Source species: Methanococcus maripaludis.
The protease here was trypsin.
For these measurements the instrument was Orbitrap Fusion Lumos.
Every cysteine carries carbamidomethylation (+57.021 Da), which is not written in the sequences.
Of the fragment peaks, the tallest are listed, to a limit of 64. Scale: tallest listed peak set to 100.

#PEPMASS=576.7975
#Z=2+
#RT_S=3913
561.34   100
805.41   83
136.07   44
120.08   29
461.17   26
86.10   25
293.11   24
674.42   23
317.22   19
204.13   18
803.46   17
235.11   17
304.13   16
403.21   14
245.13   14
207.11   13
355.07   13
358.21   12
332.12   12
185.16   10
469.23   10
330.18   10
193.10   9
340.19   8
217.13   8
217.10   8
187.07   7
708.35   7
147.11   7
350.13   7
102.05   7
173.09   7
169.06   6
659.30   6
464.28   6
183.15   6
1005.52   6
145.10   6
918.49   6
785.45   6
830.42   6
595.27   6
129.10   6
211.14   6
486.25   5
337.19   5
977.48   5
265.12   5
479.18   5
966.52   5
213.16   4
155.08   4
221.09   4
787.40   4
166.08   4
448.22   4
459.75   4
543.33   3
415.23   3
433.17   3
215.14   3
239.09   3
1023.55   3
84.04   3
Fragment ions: 84.04 is imm(E-H2O), 86.10 is imm(L/I), 102.05 is a1, 120.08 is imm(F), 129.10 is y1-H2O, 136.07 is imm(Y), 147.11 is y1, 169.06 is b2-H2O, 183.15 is int. IP-CO, 187.07 is b2, 193.10 is int. GY-CO, 204.13 is y2, 211.14 is int. IP, 217.13 is int. PF-CO, 221.09 is int. GY, 245.13 is int. PF, 265.12 is int. YE-CO, 293.11 is int. YE, 317.22 is y3, 332.12 is b3-H2O, 340.19 is int. EIP, 350.13 is b3, 358.21 is int. IPF, 415.23 is int. PFLG, 461.17 is b4-H2O, 464.28 is y4, 479.18 is b4, 561.34 is y5, 674.42 is y6, 785.45 is y7-H2O, 803.46 is y7, 966.52 is y8, 1023.55 is y9
Best hit: EGYEIPFLGK
Estimated confidence: confident
Mods: none | Theoretical neutral mass: 1151.5863 Da | Share of listed intensity explained: 62% | Bond coverage: 9 of 9 | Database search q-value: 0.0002 | Observed mass: 1151.580 Da | Stretches of unproven order: none